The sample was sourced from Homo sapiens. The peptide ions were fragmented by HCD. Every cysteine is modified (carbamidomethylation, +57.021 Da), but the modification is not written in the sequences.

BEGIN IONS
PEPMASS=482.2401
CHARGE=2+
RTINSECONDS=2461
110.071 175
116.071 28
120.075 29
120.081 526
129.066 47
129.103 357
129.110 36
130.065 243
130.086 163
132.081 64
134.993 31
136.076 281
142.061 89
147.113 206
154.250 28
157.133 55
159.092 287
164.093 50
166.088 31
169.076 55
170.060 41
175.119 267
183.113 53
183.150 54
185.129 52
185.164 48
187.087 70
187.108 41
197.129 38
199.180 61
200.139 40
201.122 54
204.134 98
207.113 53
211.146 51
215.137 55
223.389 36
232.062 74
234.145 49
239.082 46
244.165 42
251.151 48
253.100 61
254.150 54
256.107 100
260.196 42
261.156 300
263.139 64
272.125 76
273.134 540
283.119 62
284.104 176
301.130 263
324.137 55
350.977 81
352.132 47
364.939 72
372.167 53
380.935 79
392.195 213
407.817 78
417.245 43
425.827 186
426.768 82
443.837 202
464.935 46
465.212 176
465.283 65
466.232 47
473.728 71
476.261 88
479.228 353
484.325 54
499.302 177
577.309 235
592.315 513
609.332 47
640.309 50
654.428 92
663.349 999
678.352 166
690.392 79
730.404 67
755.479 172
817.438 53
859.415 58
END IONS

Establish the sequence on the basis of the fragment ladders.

The uncharged mass of the precursor at m/z 482.2401 (2+) is 962.466 Da.

From the C-terminus, the y series, with water plus one proton (19.018) as its origin:
y1 147.113: +128.095 = K
y2 204.134: +57.021 = G
y3 261.156: +57.022 = G
y4 392.195: +131.039 = M
y5 479.228: +87.033 = S
y6 592.315: +113.087 = L/I
y7 663.349: +71.034 = A
Step from the last y ion to MH+: 300.12 = a gap that may be H + Y, or N + W (this step gives no order)

The b series goes from the N-terminus, and its starting value is a proton (1.007):
b2 301.130: +300.123 = a gap that may be H + Y, or N + W (this step gives no order)
b3 372.167: +71.037 = A

Combined: (300.123 Da)ALSMGGK. These steps give only the mass of each gap. Any L could be I.

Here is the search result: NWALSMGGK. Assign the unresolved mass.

The gap of 300.123 is NW, calculated 300.122.
The whole peptide comes to 962.464 Da, against 962.466 measured.

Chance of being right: 0.99
Identified fragments: 129.103 is y_1-H2O | 130.086 is y_1-NH3 | 147.113 is y_1 | 157.133 is int. AL-CO | 159.092 is Imm-W | 183.113 is int. LS-H2O | 185.129 is int. AL | 187.108 is y_2-NH3 | 201.122 is int. LS | 204.134 is y_2 | 261.156 is y_3 | 273.134 is a_2 | 283.119 is b_2-H2O | 284.104 is b_2-NH3 | 301.130 is b_2 | 372.167 is b_3 | 392.195 is y_4 | 473.728 is p-NH3++ | 479.228 is y_5 | 592.315 is y_6 | 663.349 is y_7